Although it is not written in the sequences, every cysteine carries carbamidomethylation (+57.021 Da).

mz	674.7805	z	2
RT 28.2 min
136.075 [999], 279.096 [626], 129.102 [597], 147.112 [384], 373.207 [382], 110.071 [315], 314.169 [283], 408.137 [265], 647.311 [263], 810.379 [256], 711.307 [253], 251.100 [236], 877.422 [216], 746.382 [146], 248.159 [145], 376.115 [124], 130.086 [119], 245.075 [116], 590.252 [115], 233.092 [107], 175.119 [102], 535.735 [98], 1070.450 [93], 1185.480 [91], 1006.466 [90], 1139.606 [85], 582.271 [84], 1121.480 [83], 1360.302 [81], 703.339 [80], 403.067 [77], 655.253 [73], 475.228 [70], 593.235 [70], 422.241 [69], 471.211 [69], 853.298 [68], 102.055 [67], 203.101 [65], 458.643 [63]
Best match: YDEMVECM(+15.99)KK
Posterior probability: 0.99
Calculated monoisotopic mass: 1347.5509 Da; Error: -3.3 ppm; Matched intensity: 70%; Bonds covered: 8 of 9; Protein match: 14-3-3 protein epsilon (MEDL_53474, A0A8S3UF93); Location: 20-29; Protein's organism: Mytilus edulis; Neutral mass: 1347.546 Da; Order not fixed by the main ion series: M8-K9
Interpreted peaks:
mz,ion
102.055,imm. E
129.102,y1-H2O
130.086,y1-NH3
136.075,imm. Y
147.112,y1
245.075,internal DE
251.100,a2
279.096,b2
376.115,internal DEM
408.137,b3
422.241,y3
471.211,y7^2+
535.735,y8^2+
582.271,y4
647.311,y5-CH4SO
711.307,y5
746.382,y6-CH4SO
810.379,y6
877.422,y7-CH4SO
1006.466,y8-CH4SO
1070.450,y8
1185.480,y9

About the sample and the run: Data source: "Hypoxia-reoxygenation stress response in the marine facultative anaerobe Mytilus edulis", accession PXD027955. The sample material stems from Mytilus edulis. Sample conditions: material: digestive gland mitochondria; extract: phosphoprotein enrichment; treatment: normoxic control. Enzyme used for proteolysis: trypsin. Recorded on Q Exactive.